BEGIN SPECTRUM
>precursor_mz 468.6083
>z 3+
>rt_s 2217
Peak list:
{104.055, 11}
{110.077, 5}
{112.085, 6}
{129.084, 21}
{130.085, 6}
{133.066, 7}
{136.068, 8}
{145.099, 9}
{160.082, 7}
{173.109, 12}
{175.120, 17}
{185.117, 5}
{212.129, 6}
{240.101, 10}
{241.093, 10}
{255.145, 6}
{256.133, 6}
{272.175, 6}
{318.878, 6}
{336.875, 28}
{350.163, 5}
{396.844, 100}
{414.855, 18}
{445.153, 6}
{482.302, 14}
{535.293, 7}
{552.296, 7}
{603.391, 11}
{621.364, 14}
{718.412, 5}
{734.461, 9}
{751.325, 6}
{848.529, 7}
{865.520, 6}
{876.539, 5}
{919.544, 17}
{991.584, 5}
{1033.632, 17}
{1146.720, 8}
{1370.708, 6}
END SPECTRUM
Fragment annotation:
175.120  y1 +R
272.175  y2 +P
482.302  y4 +PI
865.520  y7 +QVR
1033.632  y9 +PA
1146.720  y10 +L
255.145  y2-17
919.544  y8-17
240.101  b2-18
Possible peptides: {"EQLPAQVRPIPR": 0.99}
Formula: C62H106N20O17 | Bonds covered: 6 of 11 | Protein's organism: Corynebacterium glutamicum | Residues whose order the peaks leave open: E1-Q2, P4-A5, Q6-R8, P9-I10

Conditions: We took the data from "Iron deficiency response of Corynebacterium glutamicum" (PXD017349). Biological source: Corynebacterium glutamicum ATCC 13032. Cells disrupted by bead beating; soluble proteins digested in solution with trypsin; ultrafiltered through a 10 kDa filter; nanoLC-MS/MS shotgun (DDA) and SWATH-MS on a TripleTOF 6600. Sample conditions: strain: ATCC 13032; genotype: wild type; material: cells; medium: glucose minimal medium; time: late exponential phase; treatment: regular iron; dose: 36 µM iron. The peptides result from digestion with trypsin. MS/MS acquired on TripleTOF 6600.